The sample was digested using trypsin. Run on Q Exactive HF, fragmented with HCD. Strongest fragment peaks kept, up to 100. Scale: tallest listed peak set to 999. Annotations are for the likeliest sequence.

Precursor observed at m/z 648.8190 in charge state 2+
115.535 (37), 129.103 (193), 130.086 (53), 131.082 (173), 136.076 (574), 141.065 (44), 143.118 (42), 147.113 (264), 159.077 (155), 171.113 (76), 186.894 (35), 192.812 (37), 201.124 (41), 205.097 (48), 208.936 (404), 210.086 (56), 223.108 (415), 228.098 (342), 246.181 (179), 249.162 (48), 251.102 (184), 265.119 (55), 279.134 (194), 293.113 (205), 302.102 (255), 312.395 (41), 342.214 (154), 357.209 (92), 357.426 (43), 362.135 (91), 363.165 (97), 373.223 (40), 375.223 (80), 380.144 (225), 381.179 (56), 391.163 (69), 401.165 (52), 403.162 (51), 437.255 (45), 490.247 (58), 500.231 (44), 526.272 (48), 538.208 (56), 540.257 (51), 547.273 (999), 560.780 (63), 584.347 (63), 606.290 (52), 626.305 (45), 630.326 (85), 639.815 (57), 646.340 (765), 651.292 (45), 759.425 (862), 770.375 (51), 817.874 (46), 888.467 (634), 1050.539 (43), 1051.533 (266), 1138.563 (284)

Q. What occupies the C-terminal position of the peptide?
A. It is lysine (K).

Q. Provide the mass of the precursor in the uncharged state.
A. 1295.623 Da, calculated as (m/z − 1.00728) × 2.

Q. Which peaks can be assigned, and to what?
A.
| m/z | ion |
|---|---|
| 147.113 | y1 |
| 246.181 | y2 |
| 375.223 | y3 |
| 490.247 | y4 |
| 547.273 | y5 |
| 646.340 | y6 |
| 759.425 | y7 |
| 888.467 | y8 |
| 1051.533 | y9 |
| 526.272 | y9++ |
| 1138.563 | y10 |
| 159.077 | b2 |
| 651.292 | b6 |
| 129.103 | y1-H2O |
| 130.086 | y1-NH3 |
| 560.780 | y10-H2O++ |
| 141.065 | b2-H2O |
| 228.098 | b3-H2O |
| 391.163 | b4-H2O |
| 131.082 | a2 |
| 639.815 | parent-H2O++ |
| 223.108 | internal-SY-CO |
| 251.102 | internal-SY |
| 265.119 | internal-YE-CO |
| 293.113 | internal-YE |
| 362.135 | internal-SYE-H2O |
| 380.144 | internal-SYE |
| 401.165 | internal-VGDE |
| 136.076 | immonium Y |

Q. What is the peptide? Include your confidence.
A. ASSYELVGDEVK
Reliability: 99%

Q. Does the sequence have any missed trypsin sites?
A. No missed cleavages.